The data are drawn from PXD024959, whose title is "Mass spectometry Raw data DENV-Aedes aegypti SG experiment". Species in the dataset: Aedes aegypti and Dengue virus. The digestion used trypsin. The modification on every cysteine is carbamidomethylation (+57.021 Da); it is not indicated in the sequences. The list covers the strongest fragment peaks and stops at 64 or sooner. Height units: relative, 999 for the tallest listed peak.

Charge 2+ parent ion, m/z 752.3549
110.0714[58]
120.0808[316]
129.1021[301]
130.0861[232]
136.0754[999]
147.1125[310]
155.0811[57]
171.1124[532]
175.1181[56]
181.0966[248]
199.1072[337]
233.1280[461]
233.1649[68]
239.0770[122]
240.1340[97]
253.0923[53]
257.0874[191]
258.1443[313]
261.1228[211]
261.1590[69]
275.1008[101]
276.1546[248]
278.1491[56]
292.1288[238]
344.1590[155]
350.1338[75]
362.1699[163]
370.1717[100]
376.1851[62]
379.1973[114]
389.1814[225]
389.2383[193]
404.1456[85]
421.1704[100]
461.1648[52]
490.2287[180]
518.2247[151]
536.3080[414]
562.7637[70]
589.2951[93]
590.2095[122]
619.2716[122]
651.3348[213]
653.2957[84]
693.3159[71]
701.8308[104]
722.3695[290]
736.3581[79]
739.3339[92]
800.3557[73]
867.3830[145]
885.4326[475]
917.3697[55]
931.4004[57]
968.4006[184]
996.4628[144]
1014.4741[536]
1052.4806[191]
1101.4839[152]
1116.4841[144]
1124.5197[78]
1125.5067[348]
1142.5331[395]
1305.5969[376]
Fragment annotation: y1 +K 147.1125, y2 +E 276.1546, y3 +L 389.2383, y4 +F 536.3080, y5 +D 651.3348, y6 +A 722.3695, y7 +Y 885.4326, y8 +E 1014.4741, y9 +Q 1142.5331, y10 +Y 1305.5969, y10++ 653.2957, y11++ +P 701.8308, b2 +TP 199.1072, b3 +Y 362.1699, b4 +Q 490.2287, b5 +E 619.2716, b8 +YAD 968.4006, y1-H2O 129.1021, y1-NH3 130.0861, y2-H2O 258.1443, y8-H2O 996.4628, y9-H2O 1124.5197, y9-NH3 1125.5067, y9-H2O++ 562.7637, y11-NH3++ 693.3159, b2-H2O 181.0966, b3-H2O 344.1590, a2 171.1124, internal PY-CO 233.1280, internal FL-CO 233.1649, internal PY 261.1228, internal FL 261.1590, internal YQ 292.1288, internal YAD 350.1338, internal DFL 376.1851, internal PYQ 389.1814, internal YQE 421.1704, internal PYQE 518.2247, imm(F) 120.0808, imm(Y) 136.0754
Top hit: TPYQEYADFLEK, 99%
Mods: none
Cleavages seen: 11 of 11
Taxon: Aedes aegypti
Residues whose order the peaks leave open: none